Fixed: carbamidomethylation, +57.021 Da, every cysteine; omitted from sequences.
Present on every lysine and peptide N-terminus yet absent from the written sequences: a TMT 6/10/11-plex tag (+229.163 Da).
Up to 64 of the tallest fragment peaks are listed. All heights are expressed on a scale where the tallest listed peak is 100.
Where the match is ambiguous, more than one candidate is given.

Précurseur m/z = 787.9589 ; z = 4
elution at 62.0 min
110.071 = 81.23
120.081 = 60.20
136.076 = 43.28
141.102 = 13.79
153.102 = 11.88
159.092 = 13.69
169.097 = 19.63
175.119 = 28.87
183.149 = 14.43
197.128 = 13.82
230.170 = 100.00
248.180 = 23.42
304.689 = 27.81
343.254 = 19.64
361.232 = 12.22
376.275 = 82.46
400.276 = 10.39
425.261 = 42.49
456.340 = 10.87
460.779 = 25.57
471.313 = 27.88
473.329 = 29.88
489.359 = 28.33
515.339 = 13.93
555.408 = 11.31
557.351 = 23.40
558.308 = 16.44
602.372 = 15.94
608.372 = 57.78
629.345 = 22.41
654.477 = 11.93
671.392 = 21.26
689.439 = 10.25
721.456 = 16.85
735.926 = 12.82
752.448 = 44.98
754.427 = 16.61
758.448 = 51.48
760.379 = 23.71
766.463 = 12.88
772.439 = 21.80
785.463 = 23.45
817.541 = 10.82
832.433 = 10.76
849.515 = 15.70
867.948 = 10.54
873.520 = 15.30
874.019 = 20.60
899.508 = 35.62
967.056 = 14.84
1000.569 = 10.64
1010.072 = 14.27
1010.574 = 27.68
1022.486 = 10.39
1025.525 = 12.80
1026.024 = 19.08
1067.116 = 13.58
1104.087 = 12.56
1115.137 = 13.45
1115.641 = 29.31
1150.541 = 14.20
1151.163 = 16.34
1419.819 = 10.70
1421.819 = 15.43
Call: LQHIQAPLSWTLVRPHIYGYAVK [strong]
PTMs: only the fixed ones
Molecular formula: C144[13C]8H236N36[15N]2O34
Theoretical neutral mass: 3147.8115 Da
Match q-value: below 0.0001
Neutral mass: 3147.806 Da
Annotation: imm. H = 110.071, imm. Y = 136.076, imm. W = 159.092, tag ion = 230.170, b3^2 = 304.689, b1 = 343.254, b4^2 = 361.232, y1 = 376.275, b5^2 = 425.261, b6^2 = 460.779, b2 = 471.313, b3 = 608.372, b4 = 721.456, y5 = 766.463, b5 = 849.515, y13^2 = 873.520, y13^2 iso1 = 874.019, b7-NH3 = 1000.569, y15^2 = 1010.072, y15^2 iso1 = 1010.574, y17^2 = 1115.137, y17^2 iso1 = 1115.641

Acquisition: Sample species: Mus musculus. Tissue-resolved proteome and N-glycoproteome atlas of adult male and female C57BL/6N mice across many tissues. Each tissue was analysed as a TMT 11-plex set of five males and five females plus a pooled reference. Sample details: strain: C57BL/6N; sex: male and female mixed in TMT set. The protease here was trypsin. Fragmentation: HCD; instrument: Orbitrap Exploris 240.